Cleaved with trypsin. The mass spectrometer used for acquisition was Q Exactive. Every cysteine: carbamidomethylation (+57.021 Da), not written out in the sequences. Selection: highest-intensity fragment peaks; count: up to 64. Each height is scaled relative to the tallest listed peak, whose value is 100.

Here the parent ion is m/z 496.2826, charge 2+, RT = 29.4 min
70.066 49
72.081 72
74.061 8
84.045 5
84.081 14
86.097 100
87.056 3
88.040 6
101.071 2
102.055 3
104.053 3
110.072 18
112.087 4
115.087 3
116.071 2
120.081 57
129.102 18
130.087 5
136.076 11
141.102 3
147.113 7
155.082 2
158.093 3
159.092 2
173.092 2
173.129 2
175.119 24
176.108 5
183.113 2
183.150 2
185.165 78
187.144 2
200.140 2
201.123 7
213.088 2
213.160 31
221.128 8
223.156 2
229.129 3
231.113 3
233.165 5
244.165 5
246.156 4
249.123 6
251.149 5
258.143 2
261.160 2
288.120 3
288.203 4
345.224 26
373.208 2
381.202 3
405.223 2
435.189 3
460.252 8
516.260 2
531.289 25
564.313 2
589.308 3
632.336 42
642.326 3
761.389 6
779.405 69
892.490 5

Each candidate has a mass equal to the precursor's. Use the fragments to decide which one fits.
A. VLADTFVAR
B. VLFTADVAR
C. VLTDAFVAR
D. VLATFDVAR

(B)
Count the b and y ions that match: 6 for A, 9 for B, 6 for C and 7 for D.

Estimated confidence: firm, 99%
Peak annotations: 86.097 (immonium L/I) | 185.165 (a2) | 72.081 (immonium V) | 779.405 (y7) | 120.081 (immonium F) | 632.336 (y6) | 213.160 (b2) | 345.224 (y3) | 531.289 (y5) | 175.119 (y1) | 74.061 (immonium T) | 460.252 (y4) | 221.128 (int FT-CO) | 249.123 (int FT) | 761.389 (y7-H2O) | 88.040 (immonium D) | 892.490 (y8) | 233.165 (int LF-CO) | 246.156 (y2) | 112.087 (immonium R-NH3) | 158.093 (y1-NH3) | 435.189 (int FTAD) | 229.129 (y2-NH3) | 381.202 (y7-H2O++) | 231.113 (int FT-H2O) | 288.120 (int TAD) | 261.160 (int LF) | 155.082 (int TA-H2O) | 173.092 (int TA)